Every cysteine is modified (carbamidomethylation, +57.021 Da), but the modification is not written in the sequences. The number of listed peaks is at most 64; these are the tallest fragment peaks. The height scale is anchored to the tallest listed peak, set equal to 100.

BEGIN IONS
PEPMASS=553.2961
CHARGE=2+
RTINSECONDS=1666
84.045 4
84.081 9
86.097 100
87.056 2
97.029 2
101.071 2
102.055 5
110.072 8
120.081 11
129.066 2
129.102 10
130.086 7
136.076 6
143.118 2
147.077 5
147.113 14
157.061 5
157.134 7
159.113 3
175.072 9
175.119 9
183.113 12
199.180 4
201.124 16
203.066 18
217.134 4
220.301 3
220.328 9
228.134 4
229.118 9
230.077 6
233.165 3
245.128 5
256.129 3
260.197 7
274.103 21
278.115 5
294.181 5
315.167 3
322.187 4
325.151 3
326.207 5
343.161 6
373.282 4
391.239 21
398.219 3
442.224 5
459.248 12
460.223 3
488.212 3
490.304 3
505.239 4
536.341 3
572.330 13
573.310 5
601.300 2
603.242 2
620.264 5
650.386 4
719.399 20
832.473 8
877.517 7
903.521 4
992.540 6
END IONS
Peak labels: 86.097 (imm(L/I)) | 110.072 (imm(H)) | 120.081 (imm(F)) | 175.072 (a2) | 175.119 (y1) | 203.066 (b2) | 274.103 (b3) | 322.187 (y2) | 398.219 (internal FIH) | 442.224 (y3-NH3) | 459.248 (y3) | 572.330 (y4) | 719.399 (y5) | 903.521 (y7)
Candidates:
1. SDALFIHFR - firm, 99%
Mods: none | Chemical formula: C52H76N14O13 | Error: +5.4 ppm | Explained intensity: 46% | Bond coverage: 7 of 8 | Measured neutral mass: 1104.578 Da

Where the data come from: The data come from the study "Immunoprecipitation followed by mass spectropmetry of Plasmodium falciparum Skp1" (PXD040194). This sample is of Plasmodium falciparum 3D7 origin. Digestion of the proteins employed trypsin. Instrument: Q Exactive HF, HCD.